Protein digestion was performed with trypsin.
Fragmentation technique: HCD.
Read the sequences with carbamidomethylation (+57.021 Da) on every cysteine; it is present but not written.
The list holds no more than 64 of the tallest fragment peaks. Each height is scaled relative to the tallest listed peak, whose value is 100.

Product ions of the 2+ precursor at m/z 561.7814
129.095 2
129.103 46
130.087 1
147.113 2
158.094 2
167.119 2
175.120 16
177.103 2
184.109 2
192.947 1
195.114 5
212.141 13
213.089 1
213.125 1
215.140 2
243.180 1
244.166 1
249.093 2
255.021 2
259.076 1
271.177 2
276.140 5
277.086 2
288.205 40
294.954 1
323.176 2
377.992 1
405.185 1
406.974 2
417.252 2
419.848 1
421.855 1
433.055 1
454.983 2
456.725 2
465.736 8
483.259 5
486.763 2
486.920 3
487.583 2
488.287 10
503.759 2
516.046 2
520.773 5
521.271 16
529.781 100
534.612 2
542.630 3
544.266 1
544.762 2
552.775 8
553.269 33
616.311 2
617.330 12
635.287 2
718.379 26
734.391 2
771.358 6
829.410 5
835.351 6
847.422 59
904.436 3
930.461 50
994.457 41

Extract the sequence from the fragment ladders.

The precursor at m/z 561.7814 with charge 2+ has a neutral mass of 1121.548 Da.

y series (read from the C-terminus; start 19.018, water plus a proton):
y1 175.120: +156.102 = R
y2 288.205: +113.085 = L/I
y3 417.252: +129.047 = E
y4 488.287: +71.035 = A
y5 617.330: +129.043 = E
y6 718.379: +101.049 = T
y7 847.422: +129.043 = E
y8 994.457: +147.035 = M(+15.99)
How far from the last y ion to MH+? 128.10 = K

The b series is read from the N-terminus and starts from a proton (1.007):
b2 276.140: +275.133 = a gap that fits F + Q, or K + M(+15.99) (order open)
b3 405.185: +129.045 = E
b 835.351: +430.166 = a stretch that the mass alone does not identify
Remaining mass between the last b ion and MH+ - H2O: 269.19 = a gap that fits L/I + R (order open)

Match = KM[+15.9949]ETEAELR, mass (calc.) = 1121.539 Da. These steps cannot tell L from I.

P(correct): 0.99
Assignments: y1-NH3+ at 158.09, y1+ at 175.12, b2-CH4SO+ at 212.14, internal-M[+15.9949]E-CO at 249.09, internal-M[+15.9949]E-H2O at 259.08, y2-NH3+ at 271.18, b2+ at 276.14, internal-M[+15.9949]E at 277.09, y2+ at 288.21, b3+ at 405.19, y3+ at 417.25, y4+ at 488.29, precursor-CH4SO++ at 529.78, precursor-H2O++ at 552.78, precursor-NH3++ at 553.27, y5+ at 617.33, y6+ at 718.38, b7-CH4SO+ at 771.36, y7-H2O+ at 829.41, b7+ at 835.35, y7+ at 847.42, y8-CH4SO+ at 930.46, y8+ at 994.46